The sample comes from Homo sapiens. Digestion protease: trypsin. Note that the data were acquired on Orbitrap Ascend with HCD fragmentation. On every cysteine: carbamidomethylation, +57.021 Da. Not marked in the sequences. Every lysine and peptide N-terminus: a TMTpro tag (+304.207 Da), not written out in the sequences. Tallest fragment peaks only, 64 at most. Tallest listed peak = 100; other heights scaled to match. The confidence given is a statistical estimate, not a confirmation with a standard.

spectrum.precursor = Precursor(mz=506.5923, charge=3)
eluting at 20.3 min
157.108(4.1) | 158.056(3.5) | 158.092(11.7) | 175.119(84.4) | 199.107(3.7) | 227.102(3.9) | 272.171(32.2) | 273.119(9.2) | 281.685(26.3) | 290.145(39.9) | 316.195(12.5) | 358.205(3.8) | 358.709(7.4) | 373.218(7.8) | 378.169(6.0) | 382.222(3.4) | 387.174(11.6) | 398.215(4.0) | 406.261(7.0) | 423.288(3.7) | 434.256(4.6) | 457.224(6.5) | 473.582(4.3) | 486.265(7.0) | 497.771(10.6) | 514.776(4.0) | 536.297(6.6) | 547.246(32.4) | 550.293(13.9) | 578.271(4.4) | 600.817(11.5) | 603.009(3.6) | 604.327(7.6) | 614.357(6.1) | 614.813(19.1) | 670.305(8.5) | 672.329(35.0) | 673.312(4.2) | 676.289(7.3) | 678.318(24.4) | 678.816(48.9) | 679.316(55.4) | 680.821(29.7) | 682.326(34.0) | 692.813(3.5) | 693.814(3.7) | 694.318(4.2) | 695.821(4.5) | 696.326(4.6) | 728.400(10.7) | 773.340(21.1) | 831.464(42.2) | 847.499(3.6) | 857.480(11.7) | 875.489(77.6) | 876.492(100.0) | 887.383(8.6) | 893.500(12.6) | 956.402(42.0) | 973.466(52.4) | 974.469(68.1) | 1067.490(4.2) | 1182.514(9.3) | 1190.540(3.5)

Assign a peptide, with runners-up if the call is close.
TRS(-h2o)NPEGAEDR (probable, 90%)

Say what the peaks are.
175.119 y1, 956.402 y9, 290.145 y2, 672.329 b10(2+), 547.246 y5, 281.685 b2(2+), 773.340 y7, 614.813 b9(2+), 550.293 b8(2+), 316.195 b3(2+), 158.092 y1-NH3, 387.174 y7(2+), 728.400 b4-NH3, 273.119 y2-NH3, 887.383 y8, 373.218 b4(2+), 676.289 y6, 406.261 b1, 486.265 b6(2+), 614.357 b3-NH3, 378.169 y7-H2O(2+), 157.108 y1-H2O, 514.776 b7(2+)

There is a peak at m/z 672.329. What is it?
The peak at m/z 672.329 is the ion b10(2+), which here means the first 10 residues (TRSNPEGAED), charge 2+.